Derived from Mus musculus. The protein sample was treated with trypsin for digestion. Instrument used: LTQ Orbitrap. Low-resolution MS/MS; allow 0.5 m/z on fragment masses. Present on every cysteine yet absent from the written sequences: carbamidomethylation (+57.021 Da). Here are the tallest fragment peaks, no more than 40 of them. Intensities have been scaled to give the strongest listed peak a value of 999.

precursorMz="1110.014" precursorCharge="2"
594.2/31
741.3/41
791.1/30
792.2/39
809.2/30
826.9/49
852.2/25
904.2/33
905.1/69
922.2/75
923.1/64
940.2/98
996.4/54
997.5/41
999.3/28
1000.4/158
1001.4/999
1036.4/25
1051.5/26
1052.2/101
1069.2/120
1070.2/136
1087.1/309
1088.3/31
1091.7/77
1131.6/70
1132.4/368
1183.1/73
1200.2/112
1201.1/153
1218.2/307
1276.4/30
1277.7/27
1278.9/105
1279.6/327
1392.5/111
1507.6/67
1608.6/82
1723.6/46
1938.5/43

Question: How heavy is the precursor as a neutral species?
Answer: Neutral mass: 2218.013 Da; formula: (m/z − 1.00728) × 2.

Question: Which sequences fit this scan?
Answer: MSNYDTDLFMPYFEAIQK(+6.02)
Conf.: confident, 99%

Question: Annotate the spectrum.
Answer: 1001.4 -> y8, 1132.4 -> y9, 1279.6 -> y10, 1087.1 -> b9, 1218.2 -> b10, 1201.1 -> b10-NH3, 1070.2 -> b9-NH3, 1069.2 -> b9-H2O, 1200.2 -> b10-H2O, 1392.5 -> y11, 940.2 -> b8, 1608.6 -> y13, 922.2 -> b8-H2O, 1507.6 -> y12, 826.9 -> b7, 1723.6 -> y14, 1938.5 -> b16, 741.3 -> y6, 904.2 -> y7, 594.2 -> y5, 809.2 -> b7-H2O